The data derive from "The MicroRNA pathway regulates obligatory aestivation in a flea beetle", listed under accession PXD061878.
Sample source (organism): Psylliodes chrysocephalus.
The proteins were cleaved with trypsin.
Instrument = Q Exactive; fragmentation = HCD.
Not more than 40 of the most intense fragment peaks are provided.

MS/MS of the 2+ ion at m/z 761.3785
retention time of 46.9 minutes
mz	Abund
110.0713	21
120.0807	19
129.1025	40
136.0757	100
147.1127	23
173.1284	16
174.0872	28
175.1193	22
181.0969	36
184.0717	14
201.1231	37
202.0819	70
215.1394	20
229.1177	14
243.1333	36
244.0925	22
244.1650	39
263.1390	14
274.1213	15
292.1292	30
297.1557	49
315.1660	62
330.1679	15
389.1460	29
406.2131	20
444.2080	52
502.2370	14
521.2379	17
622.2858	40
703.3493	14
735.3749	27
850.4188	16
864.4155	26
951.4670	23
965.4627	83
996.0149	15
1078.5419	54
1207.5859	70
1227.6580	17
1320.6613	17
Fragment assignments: y1 +K at 147.11; y3 +MQ at 406.21; y4 +D at 521.24; y5 +T at 622.29; y6 +I at 735.37; y7 +E at 864.42; y8 +T at 965.46; y9 +I at 1078.54; y10 +E at 1207.59; y11 +I at 1320.66; b2 +NS at 202.08; b3 +I at 315.17; b4 +E at 444.21; y1-H2O at 129.10; b2-H2O at 184.07; b3-H2O at 297.16; a2 at 174.09; SI-CO internal at 173.13; SI internal at 201.12; IT internal at 215.14; IE internal at 243.13; SIE internal at 330.17
Assignment: NSIEITEITDMQK
Estimated confidence: secure
Modified residues: none | Molecular formula: C63H108N16O25S | Monoisotopic mass: 1520.7392 Da | Mass error: +2.1 ppm | Matched intensity: 64% | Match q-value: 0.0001 | Protein match: Ig-like domain-containing protein (PSYICH_LOCUS13317, A0A9P0D3B4) | Location: 1433-1445 | Protein's organism: Psylliodes chrysocephalus | Neutral mass: 1520.742 Da